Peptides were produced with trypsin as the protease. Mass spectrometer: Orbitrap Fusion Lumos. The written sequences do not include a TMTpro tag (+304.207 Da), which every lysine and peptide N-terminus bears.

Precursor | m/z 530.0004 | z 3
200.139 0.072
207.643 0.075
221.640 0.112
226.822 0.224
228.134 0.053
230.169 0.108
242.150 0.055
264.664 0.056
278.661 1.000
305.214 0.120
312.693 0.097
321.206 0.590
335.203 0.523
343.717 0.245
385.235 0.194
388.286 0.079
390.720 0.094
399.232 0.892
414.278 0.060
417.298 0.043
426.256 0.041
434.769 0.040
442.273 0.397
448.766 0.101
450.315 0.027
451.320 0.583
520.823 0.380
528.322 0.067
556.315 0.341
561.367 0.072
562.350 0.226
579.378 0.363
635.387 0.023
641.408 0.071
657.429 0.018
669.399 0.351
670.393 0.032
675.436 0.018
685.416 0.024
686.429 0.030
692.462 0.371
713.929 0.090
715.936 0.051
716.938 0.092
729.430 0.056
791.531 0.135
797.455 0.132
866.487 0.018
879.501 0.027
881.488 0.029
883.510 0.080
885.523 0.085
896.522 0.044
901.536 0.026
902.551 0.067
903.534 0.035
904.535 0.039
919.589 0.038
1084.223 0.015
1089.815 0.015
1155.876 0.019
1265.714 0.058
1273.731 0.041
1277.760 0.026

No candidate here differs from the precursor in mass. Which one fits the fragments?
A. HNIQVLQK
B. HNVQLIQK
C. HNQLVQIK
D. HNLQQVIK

Best fit: A
Count of matched b and y ions: 15 for A, 9 for B, 11 for C and 11 for D.

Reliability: almost certain, 99%
Fragment ions:
200.139  int(NI-CO)
221.640  b1++
228.134  int(NI)
242.150  int(IQ)
278.661  b2++
305.214  cleaved tag
335.203  b3++
390.720  b4-NH3++
399.232  b4++
414.278  a1+
442.273  b1+
448.766  b5++
451.320  y1+
528.322  a2+
556.315  b2+
561.367  y2-H2O+
562.350  y2-NH3+
579.378  y2+
641.408  a3+
669.399  b3+
675.436  y3-NH3+
692.462  y3+
791.531  y4+
797.455  b4+
879.501  b5-NH3+
896.522  b5+
919.589  y5+